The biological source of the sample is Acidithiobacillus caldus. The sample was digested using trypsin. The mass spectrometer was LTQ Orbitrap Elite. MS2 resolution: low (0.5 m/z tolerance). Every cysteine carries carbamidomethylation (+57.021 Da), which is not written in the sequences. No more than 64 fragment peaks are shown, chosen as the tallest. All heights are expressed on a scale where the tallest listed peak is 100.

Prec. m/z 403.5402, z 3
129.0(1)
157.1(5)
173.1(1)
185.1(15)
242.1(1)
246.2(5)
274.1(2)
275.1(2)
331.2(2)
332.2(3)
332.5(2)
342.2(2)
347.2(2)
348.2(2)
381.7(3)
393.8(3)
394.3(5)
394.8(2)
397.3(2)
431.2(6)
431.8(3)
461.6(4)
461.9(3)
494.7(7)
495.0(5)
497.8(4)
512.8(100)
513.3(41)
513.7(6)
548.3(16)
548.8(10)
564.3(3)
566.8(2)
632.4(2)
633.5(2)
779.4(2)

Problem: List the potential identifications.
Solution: {"LAYVTYHDAR": 0.99}

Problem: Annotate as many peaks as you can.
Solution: b2 (185.1) | y2 (246.2) | b6-H2O^2+ (347.2) | b3 (348.2) | y6^2+ (381.7) | y7^2+ (431.2) | y8^2+ (512.8) | b5 or y9^2+ (548.3)

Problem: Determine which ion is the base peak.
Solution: You are looking at y8^2+ at m/z 512.8, which corresponds to the last 8 residues (YVTYHDAR), charge 2+.

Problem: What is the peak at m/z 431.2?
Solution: For m/z 431.2, the assignment is y7^2+: the last 7 residues (VTYHDAR), charge 2+.

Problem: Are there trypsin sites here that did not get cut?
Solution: The peptide contains none.